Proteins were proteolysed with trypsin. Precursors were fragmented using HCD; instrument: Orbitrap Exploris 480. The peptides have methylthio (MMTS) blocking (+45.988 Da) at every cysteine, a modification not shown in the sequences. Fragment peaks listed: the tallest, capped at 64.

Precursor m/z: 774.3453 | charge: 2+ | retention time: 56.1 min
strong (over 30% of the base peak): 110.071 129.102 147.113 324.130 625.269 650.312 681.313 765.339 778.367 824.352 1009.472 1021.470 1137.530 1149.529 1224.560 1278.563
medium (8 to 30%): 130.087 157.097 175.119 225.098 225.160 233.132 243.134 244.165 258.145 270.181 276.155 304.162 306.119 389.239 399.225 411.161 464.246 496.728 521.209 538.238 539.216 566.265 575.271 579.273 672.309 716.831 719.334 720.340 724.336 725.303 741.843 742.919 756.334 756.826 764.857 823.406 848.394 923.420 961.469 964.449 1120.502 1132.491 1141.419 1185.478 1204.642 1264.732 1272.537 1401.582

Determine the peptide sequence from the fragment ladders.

Precursor record: m/z 774.3453 | charge 2+ | neutral mass 1546.676 Da.

y ions: C-terminus first, starting mass water plus a proton (19.018):
y1 147.113: +128.095 = K
y2 276.155: +129.042 = E
y3 389.239: +113.084 = L/I
y4 538.238: +148.999 = C(+45.99)
y5 625.269: +87.031 = S
y6 724.336: +99.067 = V
y7 823.406: +99.070 = V
y(n) 1009.472: +186.066 = maybe W, or A + D, or E + G; order not shown
y(n) 1137.530: +128.058 = Q
y(n) 1224.560: +87.030 = S
From the last y ion to the intact peptide (MH+): 323.12 = maybe H + W; order not shown

b-ion ladder, read starting at the N-terminus, from a single proton (1.007):
b(n) 324.130: +323.123 = maybe H + W; order not shown
b(n) 411.161: +87.031 = S
b(n) 539.216: +128.055 = Q
b(n) 824.352: +285.136 = maybe E + R, or V + W; order not shown
b(n) 923.420: +99.068 = V
b(n) 1272.537: +349.117 = a gap, not read here
b(n) 1401.582: +129.045 = E
From: last b ion; to: whole peptide (MH+ - H2O); difference: 128.09 = K

Result: {323.123}SQ{186.066}VVSCLEK, incomplete where a mass is shown. Mass does not tell L from I, so L stands for either.

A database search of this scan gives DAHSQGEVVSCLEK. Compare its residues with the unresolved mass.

DAH accounts for the 323.123 gap (calc. 323.123).
GE accounts for the 186.066 gap (calc. 186.064).
Calculated mass 1546.676 Da; observed 1546.676 Da.

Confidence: 99%
Annotation:
147.113: y1 +K
276.155: y2 +E
389.239: y3 +L
538.238: y4 +C
625.269: y5 +S
724.336: y6 +V
823.406: y7 +V
1009.472: y9 +GE
1137.530: y10 +Q
1224.560: y11 +S
681.313: y12^2 +H
716.831: y13^2 +A
324.130: b3 +DAH
411.161: b4 +S
539.216: b5 +Q
824.352: b8 +GEV
923.420: b9 +V
1272.537: b12 +SCL
1401.582: b13 +E
129.102: y1-18
130.087: y1-17
258.145: y2-18
1120.502: y10-17
672.309: y12-18^2
306.119: b3-18
521.209: b5-18
496.728: b10-18^2
765.339: precursor-18^2
225.098: HS internal
243.134: LE internal
110.071: Imm-H